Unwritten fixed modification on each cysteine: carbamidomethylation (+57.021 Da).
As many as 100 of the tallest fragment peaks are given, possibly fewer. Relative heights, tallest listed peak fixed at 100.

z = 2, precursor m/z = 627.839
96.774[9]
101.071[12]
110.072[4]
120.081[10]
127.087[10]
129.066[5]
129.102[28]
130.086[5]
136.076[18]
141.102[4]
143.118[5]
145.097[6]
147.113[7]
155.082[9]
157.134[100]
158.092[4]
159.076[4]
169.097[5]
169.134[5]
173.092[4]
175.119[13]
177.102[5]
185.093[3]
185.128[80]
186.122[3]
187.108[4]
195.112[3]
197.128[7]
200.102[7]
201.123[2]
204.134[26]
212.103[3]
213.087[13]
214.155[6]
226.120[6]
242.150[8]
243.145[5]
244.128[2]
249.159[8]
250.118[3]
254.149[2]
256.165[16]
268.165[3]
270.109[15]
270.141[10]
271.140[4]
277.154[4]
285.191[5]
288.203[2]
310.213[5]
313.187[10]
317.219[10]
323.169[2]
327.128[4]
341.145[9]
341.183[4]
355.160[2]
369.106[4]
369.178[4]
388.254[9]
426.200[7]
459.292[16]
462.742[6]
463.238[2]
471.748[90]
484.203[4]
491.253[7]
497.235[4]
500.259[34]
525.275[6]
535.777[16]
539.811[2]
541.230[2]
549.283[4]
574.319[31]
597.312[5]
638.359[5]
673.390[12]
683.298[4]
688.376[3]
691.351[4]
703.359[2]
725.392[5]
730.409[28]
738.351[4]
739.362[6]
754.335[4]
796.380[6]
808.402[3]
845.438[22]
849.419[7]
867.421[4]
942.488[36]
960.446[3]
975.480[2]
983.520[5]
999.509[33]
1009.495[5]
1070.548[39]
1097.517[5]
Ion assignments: none
Proposed sequence: no reliable match

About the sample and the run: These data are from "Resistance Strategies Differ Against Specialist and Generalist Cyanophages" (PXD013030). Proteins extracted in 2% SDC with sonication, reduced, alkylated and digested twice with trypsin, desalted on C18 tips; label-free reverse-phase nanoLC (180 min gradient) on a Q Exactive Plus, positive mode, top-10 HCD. Sample conditions: organism: Synechococcus; treatment: cyanophage infection. The protease here was trypsin. Fragmentation = HCD.